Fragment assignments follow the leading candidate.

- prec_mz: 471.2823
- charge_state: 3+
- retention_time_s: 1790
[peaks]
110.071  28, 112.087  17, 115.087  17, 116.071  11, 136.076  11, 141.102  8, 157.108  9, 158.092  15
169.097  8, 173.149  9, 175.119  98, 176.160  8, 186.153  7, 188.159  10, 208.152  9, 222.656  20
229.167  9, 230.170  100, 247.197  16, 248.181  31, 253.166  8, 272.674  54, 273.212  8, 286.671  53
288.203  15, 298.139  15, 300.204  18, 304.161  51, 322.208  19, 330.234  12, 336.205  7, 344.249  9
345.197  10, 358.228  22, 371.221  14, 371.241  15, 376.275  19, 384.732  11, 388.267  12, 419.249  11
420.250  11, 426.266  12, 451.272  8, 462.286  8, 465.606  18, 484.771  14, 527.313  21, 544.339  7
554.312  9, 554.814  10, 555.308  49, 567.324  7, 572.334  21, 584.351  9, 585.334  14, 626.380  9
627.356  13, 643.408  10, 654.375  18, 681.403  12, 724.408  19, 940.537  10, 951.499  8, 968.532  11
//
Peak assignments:
* 112.087 = immonium R-NH3
* 157.108 = y1-H2O
* 158.092 = y1-NH3
* 175.119 = y1
* 222.656 = y3^2
* 230.170 = intact tag
* 286.671 = b3^2
* 298.139 = PAE internal
* 336.205 = b4^2
* 371.221 = y6^2
* 384.732 = b5^2
* 420.250 = b6^2
* 426.266 = b2-NH3
* 465.606 = parent-NH3^3
* 484.771 = b7^2
* 544.339 = a3
* 555.308 = b3-NH3
* 567.324 = PAELR internal
* 572.334 = b3
* 627.356 = y5-NH3
* 654.375 = b4-NH3
* 724.408 = y6-NH3
* 940.537 = a7
* 968.532 = b7
Candidate: (+229.16)-RGEVPAELRR
Est. probability: 99%
Also possible: none
Modified residues: a TMT 6/10/11-plex tag on the N-terminus; Molecular formula: C57[13C]4H107N20[15N]O17; Intensity explained: 49%; Cleavages seen: 6 of 9; Precursor neutral mass: 1410.825 Da

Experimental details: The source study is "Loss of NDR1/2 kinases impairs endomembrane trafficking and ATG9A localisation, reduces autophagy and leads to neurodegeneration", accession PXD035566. Material from Mus musculus was analysed. Sample conditions: strain: C57BL/6J background; material: hippocampus; time: postnatal day 20; extract: total proteome (phospho-enrichment flow-through), high-pH reversed-phase fraction; tmt mix: 5 control and 5 Ndr1/2 double knockout hippocampi; fraction: high-pH fraction 4. Proteins were subjected to digestion with trypsin. MS2 spectra: HCD, acquired on Orbitrap Eclipse.